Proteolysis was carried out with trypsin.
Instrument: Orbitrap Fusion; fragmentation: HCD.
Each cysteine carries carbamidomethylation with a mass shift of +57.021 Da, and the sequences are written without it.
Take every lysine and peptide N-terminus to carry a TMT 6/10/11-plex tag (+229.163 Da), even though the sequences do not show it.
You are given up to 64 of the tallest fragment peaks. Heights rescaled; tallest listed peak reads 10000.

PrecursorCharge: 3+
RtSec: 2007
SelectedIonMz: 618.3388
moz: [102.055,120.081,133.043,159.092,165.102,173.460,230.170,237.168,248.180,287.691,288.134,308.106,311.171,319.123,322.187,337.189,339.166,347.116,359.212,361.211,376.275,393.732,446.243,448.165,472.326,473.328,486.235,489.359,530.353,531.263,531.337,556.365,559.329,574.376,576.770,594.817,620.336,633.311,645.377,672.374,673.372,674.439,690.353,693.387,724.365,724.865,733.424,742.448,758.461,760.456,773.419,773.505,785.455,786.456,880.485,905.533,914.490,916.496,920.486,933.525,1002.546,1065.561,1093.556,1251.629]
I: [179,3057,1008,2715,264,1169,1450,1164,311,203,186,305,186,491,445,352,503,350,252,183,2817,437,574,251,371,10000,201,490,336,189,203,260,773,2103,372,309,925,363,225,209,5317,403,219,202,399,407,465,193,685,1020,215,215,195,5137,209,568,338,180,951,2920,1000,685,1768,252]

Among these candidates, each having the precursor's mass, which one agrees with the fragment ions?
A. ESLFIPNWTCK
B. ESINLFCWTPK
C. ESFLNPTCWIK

The peptide is ESINLFCWTPK (B). Matched ions (b and y): 4 for A, 14 for B and 4 for C.

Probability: 99%
Ions assigned: 102.06 imm(E), 120.08 imm(F), 133.04 imm(C(cam)), 159.09 imm(W), 230.17 intact tag, 237.17 y2++, 287.69 y3++, 288.13 WT internal, 308.11 FC internal, 319.12 CW-CO internal, 347.12 CW internal, 359.21 b1, 376.28 y1, 446.24 b2, 448.17 CWT internal, 473.33 y2, 531.34 a3, 556.37 y3-H2O, 559.33 b3, 574.38 y3, 645.38 a4, 673.37 b4, 742.45 y4-H2O, 758.46 a5, 760.46 y4, 786.46 b5, 905.53 a6, 916.50 b6-NH3, 920.49 y5, 933.53 b6, 1065.56 a7, 1093.56 b7